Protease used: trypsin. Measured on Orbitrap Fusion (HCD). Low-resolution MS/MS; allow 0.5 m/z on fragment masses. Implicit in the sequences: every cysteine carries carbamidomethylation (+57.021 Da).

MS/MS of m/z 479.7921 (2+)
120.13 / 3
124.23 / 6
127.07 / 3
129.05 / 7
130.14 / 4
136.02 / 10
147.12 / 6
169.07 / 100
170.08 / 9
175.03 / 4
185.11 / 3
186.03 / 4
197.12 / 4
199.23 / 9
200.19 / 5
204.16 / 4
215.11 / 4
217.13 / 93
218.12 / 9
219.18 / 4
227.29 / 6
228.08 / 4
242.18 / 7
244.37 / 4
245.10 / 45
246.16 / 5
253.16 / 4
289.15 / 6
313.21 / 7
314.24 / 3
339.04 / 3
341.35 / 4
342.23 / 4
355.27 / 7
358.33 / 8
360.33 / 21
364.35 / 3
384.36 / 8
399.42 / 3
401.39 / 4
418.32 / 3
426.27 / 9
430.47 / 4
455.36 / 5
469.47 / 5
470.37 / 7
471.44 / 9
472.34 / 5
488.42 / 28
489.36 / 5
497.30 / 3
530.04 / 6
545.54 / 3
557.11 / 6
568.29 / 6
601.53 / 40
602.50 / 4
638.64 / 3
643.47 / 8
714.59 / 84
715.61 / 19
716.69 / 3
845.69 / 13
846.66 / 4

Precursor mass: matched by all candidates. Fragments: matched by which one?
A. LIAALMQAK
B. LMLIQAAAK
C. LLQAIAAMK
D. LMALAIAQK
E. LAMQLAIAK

LMLIQAAAK, listed as B. Matched b and y fragment ions: 4 for A, 12 for B, 5 for C, 6 for D and 6 for E.

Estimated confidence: 99%
Peak identities:
a2	217.13
b2-H2O	227.29
y5^2+ or b2	245.10
b3	358.33
y4	360.33
y5	488.42
y5 13C	489.36
y6	601.53
y6 13C	602.50
y7	714.59
y7 13C	715.61
y8	845.69
y8 13C	846.66